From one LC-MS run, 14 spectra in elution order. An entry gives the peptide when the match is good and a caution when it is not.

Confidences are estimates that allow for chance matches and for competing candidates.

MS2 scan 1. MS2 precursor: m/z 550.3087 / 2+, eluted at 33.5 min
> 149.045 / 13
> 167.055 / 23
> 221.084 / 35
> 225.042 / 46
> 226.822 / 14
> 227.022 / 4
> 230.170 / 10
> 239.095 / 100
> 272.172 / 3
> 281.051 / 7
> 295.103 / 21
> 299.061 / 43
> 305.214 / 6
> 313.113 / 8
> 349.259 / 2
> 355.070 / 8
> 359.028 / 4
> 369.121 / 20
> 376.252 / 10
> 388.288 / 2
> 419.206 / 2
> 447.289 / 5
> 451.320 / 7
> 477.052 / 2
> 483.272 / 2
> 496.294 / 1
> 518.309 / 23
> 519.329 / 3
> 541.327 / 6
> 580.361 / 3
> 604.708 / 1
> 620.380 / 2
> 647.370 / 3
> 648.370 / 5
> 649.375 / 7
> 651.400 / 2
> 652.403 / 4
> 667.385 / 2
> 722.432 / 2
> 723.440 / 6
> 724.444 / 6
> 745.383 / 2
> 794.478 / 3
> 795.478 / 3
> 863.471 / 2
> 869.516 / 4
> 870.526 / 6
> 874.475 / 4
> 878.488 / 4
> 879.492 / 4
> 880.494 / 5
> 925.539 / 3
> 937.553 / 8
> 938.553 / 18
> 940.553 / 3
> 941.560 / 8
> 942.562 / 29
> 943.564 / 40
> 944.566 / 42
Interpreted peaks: no assignments
Interpretation: not identified

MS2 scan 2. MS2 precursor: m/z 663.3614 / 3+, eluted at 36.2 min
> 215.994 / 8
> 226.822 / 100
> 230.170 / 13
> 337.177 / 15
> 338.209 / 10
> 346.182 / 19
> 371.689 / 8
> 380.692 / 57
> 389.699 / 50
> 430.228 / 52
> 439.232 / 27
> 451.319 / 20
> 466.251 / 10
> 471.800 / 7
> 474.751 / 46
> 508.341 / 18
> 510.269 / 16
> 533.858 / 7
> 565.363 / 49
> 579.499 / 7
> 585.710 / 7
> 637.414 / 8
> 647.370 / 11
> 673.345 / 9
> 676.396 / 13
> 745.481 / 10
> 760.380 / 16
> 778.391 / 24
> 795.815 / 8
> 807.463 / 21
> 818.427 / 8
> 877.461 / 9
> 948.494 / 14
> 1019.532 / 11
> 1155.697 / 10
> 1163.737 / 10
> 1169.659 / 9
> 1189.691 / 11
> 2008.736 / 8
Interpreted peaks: no assignments
Interpretation: none found

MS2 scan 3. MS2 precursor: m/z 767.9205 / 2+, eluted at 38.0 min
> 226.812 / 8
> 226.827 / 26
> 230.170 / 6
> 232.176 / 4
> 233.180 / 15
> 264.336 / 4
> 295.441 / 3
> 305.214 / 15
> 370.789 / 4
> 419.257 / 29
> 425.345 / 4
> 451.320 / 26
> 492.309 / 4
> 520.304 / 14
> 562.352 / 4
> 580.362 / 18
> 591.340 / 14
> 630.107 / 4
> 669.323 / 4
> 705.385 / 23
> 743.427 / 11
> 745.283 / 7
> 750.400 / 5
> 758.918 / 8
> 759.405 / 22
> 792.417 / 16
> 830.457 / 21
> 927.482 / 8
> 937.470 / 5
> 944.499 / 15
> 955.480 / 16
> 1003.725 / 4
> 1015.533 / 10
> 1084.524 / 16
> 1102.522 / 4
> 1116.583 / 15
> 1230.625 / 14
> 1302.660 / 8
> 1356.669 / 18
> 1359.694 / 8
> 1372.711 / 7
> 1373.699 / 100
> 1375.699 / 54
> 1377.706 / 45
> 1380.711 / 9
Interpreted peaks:
305.214 → tag ion
419.257 → b1
451.320 → y1
492.309 → a2
520.304 → b2
562.352 → y2-H2O
580.362 → y2
591.340 → b3
705.385 → b4
743.427 → y3
758.918 → p-H2O 2+
759.405 → p-NH3 2+
792.417 → b5
830.457 → y4
927.482 → y5-NH3
937.470 → b6-H2O
944.499 → y5
955.480 → b6
1015.533 → y6
1084.524 → b7
1116.583 → y7
Interpretation: [+304.2071]-NTANSYEK[+304.2071]
Reliability: 99%
PTMs: a TMTpro tag on the N-terminus and a TMTpro tag on K8 | Share of listed intensity explained: 46%

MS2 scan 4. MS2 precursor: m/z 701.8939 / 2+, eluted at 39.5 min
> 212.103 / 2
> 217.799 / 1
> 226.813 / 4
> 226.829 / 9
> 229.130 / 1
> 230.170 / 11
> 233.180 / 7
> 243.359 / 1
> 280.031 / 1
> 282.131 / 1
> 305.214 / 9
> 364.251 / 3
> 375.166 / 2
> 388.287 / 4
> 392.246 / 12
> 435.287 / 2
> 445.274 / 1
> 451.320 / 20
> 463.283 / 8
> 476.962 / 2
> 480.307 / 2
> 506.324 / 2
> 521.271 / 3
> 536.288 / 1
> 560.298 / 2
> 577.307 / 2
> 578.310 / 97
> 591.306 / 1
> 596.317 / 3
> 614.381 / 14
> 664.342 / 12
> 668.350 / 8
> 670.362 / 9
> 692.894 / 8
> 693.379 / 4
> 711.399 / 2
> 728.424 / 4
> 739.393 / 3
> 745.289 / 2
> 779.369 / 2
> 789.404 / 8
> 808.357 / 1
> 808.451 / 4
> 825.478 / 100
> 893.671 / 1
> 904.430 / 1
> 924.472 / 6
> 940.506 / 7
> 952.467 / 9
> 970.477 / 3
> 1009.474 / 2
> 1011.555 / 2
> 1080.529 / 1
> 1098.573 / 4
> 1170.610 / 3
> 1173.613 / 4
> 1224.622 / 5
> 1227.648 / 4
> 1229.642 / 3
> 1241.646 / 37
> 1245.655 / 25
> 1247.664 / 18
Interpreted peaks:
212.103 → int PN
305.214 → tag ion
364.251 → a1
375.166 → int PNY
392.246 → b1
435.287 → a2
445.274 → b2-H2O
451.320 → y1
463.283 → b2
560.298 → b3-H2O
578.310 → b3
614.381 → y2
692.894 → p-H2O 2+
693.379 → p-NH3 2+
711.399 → y3-NH3
728.424 → y3
789.404 → b5
808.451 → y4-NH3
825.478 → y4
924.472 → a6
940.506 → y5
952.467 → b6
Interpretation: [+304.2071]-SADPNYK[+304.2071]
Reliability: 99%
PTMs: a TMTpro tag on the N-terminus and a TMTpro tag on K7 | Share of listed intensity explained: 61%

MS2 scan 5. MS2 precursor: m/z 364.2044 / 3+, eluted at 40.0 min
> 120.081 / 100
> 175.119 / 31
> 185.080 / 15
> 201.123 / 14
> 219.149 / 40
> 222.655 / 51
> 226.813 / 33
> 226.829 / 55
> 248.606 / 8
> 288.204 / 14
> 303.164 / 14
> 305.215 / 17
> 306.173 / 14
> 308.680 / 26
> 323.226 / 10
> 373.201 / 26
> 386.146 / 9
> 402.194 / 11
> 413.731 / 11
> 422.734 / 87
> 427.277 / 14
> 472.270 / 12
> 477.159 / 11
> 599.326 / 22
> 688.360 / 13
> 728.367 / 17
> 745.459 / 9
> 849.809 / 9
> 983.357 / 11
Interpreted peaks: no assignments
Interpretation: unknown

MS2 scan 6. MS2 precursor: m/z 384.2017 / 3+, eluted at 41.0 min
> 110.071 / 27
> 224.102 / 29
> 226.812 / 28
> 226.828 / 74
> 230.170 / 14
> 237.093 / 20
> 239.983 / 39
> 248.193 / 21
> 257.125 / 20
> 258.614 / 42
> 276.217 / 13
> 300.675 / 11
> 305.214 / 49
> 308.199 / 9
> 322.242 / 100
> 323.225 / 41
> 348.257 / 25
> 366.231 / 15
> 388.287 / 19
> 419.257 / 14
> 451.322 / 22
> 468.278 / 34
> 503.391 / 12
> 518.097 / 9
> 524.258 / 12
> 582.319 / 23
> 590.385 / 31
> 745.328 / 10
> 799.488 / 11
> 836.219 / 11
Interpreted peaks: no assignments
Interpretation: unidentified

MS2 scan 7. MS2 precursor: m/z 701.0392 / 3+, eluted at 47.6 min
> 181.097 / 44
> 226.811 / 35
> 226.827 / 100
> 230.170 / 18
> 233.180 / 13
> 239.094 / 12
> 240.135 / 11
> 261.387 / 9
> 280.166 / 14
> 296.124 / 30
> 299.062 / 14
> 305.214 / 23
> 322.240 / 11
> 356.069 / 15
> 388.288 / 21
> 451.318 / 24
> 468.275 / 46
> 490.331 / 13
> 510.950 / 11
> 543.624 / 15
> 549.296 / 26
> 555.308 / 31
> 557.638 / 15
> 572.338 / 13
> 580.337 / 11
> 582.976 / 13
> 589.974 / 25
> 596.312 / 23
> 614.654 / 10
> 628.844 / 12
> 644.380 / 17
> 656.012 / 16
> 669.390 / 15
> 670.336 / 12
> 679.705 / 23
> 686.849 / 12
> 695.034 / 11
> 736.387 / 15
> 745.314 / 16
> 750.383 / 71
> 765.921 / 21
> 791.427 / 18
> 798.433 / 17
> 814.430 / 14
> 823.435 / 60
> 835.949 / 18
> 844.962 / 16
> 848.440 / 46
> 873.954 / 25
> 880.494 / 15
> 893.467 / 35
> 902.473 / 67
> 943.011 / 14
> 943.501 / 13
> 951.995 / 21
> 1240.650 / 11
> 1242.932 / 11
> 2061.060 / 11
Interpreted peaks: no assignments
Interpretation: unknown

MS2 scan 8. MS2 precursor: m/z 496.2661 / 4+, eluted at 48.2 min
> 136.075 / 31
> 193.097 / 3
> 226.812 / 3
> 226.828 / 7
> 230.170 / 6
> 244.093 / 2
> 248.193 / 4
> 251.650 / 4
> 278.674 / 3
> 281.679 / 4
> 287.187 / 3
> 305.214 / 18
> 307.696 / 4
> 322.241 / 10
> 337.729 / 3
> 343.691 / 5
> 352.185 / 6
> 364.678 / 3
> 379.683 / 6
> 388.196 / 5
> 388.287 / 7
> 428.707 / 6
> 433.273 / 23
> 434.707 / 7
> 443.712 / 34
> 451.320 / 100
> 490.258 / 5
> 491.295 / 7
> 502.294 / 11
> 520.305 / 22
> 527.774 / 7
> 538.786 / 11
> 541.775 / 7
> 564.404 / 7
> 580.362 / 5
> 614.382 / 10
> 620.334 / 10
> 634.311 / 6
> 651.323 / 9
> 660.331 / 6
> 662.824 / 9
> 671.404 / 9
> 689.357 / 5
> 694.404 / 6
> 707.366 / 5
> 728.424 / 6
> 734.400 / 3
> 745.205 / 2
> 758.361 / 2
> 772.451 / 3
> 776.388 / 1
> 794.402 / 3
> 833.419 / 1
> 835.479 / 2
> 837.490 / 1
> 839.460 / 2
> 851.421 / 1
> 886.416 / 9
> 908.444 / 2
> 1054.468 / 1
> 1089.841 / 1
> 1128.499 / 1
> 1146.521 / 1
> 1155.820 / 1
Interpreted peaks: no assignments
Interpretation: unidentified

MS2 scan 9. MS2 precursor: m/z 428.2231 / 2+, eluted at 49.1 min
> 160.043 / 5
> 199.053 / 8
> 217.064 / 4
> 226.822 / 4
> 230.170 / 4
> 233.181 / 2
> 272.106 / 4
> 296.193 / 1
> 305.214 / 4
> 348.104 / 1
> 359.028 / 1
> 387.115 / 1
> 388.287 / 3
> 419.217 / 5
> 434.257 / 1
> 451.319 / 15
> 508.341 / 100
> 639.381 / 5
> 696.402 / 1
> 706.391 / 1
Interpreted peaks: no assignments
Interpretation: unidentified

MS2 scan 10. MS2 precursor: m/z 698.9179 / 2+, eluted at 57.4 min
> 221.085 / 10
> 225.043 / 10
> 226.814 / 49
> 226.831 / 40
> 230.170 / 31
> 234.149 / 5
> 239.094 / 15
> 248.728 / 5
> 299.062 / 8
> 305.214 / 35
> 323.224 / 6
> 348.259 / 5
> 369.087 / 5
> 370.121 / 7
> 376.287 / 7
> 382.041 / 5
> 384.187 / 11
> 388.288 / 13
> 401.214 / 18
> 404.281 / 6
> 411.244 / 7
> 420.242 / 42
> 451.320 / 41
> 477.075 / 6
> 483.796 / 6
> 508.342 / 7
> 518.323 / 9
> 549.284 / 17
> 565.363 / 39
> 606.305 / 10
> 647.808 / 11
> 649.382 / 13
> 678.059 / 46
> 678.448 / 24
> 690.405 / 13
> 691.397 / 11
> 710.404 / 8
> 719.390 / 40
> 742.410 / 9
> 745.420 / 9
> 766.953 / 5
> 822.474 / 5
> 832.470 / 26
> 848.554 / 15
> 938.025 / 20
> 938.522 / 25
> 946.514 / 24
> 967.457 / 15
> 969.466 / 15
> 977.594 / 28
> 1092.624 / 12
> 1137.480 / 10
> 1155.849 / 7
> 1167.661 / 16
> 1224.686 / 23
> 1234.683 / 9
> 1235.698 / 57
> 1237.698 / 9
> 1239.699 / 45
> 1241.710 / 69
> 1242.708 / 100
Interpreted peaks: no assignments
Interpretation: no peptide assigned

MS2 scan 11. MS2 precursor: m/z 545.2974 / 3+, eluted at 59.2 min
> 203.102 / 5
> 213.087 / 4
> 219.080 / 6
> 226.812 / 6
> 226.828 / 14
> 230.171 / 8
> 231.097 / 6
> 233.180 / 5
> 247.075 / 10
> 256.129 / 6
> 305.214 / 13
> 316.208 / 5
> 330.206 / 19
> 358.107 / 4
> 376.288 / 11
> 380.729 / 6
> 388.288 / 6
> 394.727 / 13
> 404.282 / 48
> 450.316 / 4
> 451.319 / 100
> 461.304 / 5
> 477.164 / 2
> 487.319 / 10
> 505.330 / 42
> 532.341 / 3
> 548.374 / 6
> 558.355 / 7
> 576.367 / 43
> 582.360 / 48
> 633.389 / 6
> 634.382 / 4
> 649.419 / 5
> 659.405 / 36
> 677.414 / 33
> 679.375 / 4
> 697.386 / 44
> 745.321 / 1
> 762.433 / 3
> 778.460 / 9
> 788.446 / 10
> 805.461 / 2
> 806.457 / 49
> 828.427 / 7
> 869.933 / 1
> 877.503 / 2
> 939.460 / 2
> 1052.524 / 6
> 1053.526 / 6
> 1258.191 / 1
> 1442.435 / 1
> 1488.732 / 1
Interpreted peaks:
203.102 → int TE-CO
213.087 → int TE-H2O
219.080 → int MD-CO
231.097 → int TE
247.075 → int MD
305.214 → tag ion
376.288 → a1
404.282 → b1
451.319 → y1
477.164 → int TEMD
487.319 → b2-H2O
505.330 → b2
548.374 → a3
558.355 → b3-H2O
576.367 → b3
582.360 → y2
649.419 → a4
659.405 → b4-H2O
677.414 → b4
679.375 → y3-H2O
697.386 → y3
778.460 → a5
788.446 → b5-H2O
806.457 → b5
828.427 → y4
939.460 → y5-H2O
1052.524 → b7
1053.526 → b7 iso1
Interpretation: [+304.2071]-VTATEMDMK[+304.2071]
Reliability: 99%
PTMs: a TMTpro tag on the N-terminus and a TMTpro tag on K9 | Share of listed intensity explained: 82%

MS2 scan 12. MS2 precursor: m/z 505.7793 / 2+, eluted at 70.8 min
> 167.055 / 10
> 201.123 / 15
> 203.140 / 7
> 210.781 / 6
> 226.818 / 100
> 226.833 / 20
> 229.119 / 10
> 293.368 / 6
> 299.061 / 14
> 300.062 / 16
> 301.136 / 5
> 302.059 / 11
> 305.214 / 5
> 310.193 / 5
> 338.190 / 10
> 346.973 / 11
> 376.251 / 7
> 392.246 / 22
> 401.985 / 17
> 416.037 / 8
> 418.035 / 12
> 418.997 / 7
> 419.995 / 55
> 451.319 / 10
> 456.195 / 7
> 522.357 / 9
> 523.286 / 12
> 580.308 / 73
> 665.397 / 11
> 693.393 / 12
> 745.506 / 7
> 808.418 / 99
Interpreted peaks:
203.140 → y2
305.214 → tag ion
392.246 → b1
523.286 → b2
580.308 → b3
665.397 → a4
693.393 → b4
808.418 → b5
Interpretation: [+304.2071]-SMGIDIA
Reliability: 65%

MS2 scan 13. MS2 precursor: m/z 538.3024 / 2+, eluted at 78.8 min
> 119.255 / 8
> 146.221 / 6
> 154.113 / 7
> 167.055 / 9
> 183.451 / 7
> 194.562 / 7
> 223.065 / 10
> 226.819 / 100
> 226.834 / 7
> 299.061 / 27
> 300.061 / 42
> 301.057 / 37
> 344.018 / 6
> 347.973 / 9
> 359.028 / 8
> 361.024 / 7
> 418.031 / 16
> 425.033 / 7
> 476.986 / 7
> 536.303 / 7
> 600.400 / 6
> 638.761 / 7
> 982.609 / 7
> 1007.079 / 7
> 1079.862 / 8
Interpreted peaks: no assignments
Interpretation: not identified

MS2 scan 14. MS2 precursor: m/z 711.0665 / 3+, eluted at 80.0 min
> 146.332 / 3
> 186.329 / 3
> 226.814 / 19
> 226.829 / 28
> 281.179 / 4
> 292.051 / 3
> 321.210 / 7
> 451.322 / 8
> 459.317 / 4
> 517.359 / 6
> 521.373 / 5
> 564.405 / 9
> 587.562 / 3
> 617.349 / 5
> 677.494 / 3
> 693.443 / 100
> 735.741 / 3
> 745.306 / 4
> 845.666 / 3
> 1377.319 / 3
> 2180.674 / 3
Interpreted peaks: no assignments
Interpretation: unknown

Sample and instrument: The material is from Bdellovibrio bacteriovorus HD100. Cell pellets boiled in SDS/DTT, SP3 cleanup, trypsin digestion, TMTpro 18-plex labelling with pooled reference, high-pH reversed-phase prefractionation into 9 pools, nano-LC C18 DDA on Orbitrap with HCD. Sample details: strain: HD100 and K-12 MG1655; material: cell pellet; genotype: wild type; medium: Ca/HEPES buffer. Cleavage enzyme: trypsin. The data come from Orbitrap Fusion Lumos.